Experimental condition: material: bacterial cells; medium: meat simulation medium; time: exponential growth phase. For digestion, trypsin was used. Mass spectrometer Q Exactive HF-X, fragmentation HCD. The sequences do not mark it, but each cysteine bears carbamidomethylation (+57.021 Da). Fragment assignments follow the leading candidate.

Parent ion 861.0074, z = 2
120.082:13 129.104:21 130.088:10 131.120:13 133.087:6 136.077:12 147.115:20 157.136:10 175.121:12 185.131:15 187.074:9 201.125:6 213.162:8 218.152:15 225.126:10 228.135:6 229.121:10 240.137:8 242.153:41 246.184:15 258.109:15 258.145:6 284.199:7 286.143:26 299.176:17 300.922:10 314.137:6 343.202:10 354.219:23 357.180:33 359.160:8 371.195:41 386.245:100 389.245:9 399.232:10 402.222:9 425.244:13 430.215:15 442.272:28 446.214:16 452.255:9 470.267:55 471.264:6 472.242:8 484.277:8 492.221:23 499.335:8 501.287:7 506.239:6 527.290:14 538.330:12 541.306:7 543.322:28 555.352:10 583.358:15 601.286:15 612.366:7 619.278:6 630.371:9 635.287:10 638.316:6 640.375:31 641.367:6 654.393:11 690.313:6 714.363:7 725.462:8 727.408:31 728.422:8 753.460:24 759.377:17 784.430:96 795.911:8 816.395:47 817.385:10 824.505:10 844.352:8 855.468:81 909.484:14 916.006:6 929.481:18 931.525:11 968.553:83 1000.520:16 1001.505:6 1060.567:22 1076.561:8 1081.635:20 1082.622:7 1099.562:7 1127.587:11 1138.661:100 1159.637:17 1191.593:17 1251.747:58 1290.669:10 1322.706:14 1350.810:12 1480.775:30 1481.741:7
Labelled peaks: 147.12: y1 +K | 246.18: y2 +V | 543.32: y5 +PAE | 727.41: y7 +PS | 784.43: y8 +G | 855.47: y9 +A | 968.55: y10 +I | 1081.64: y11 +I | 1138.66: y12 +G | 1251.75: y13 +I | 1350.81: y14 +V | 185.13: b2 +LA | 242.15: b3 +G | 371.20: b4 +E | 470.27: b5 +V | 583.36: b6 +I | 640.38: b7 +G | 753.46: b8 +I | 129.10: y1-H2O | 130.09: y1-NH3 | 452.26: b5-H2O | 157.14: a2 | 343.20: a4 | 442.27: a5 | 725.46: a8 | 187.07: internal-GE | 201.13: internal-EV-CO | 213.16: internal-VI | 229.12: internal-EV | 258.11: internal-AGE | 284.20: internal-IGI | 286.14: internal-GEV | 357.18: internal-AGEV | 399.23: internal-GEVI
Sequence: LAGEVIGIIAGPSPAEVK, 99%
Modified residues: none
Mass error: +13.4 ppm
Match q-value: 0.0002
Order not shown by the fragments: L1-A2, P12-S13, P14-E16
Probably co-isolated: AGLGMVDGM(ox)LEMIPAAK [z=2] - 218.15: y2 | 299.18: b4 | 386.25: y4 | 430.22: b5 | 630.37: y6 | 1076.56: y10 | 1191.59: y11